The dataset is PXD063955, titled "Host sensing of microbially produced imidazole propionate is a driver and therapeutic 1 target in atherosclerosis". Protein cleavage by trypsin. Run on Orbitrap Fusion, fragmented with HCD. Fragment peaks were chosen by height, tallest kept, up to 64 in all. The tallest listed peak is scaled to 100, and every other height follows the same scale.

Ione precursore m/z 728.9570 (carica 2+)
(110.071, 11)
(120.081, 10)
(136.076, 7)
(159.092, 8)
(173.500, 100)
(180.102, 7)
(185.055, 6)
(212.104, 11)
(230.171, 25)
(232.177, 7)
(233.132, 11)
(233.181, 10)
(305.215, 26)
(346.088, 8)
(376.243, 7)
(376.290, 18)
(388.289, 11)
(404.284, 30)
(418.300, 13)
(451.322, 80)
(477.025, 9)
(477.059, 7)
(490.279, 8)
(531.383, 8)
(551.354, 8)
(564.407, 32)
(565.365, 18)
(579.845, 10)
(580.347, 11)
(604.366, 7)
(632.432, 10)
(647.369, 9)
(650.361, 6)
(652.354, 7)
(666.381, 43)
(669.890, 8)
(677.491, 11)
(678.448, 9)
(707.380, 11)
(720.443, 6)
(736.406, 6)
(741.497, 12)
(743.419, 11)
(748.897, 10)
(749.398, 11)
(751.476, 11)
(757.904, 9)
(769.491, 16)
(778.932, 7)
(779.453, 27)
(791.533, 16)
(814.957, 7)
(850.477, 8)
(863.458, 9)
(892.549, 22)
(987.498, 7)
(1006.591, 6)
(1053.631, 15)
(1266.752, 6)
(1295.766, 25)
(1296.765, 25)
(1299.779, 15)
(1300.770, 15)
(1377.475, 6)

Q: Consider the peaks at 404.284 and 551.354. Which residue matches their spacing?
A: Gap of 147.070 observed, consistent with residue mass 147.068 for phenylalanine (F).

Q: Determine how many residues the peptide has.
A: Its length is 7 residues.

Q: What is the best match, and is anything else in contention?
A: (tmtpro)-VFDLLNK(tmtpro)
Match probability: 0.99

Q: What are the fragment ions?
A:
m/z 451.322: y1
m/z 565.365: y2
m/z 678.448: y3
m/z 791.533: y4
m/z 1053.631: y6
m/z 404.284: b1
m/z 551.354: b2
m/z 666.381: b3
m/z 892.549: b5
m/z 1006.591: b6
m/z 376.290: a1
m/z 720.443: parent-NH3 2+
m/z 120.081: immonium F
m/z 305.215: tag ion

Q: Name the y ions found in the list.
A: y1, y2, y3, y4 and y6.

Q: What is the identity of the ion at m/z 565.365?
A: The peak at m/z 565.365 is assigned to y2, which represents the last 2 residues (NK), charge 1+.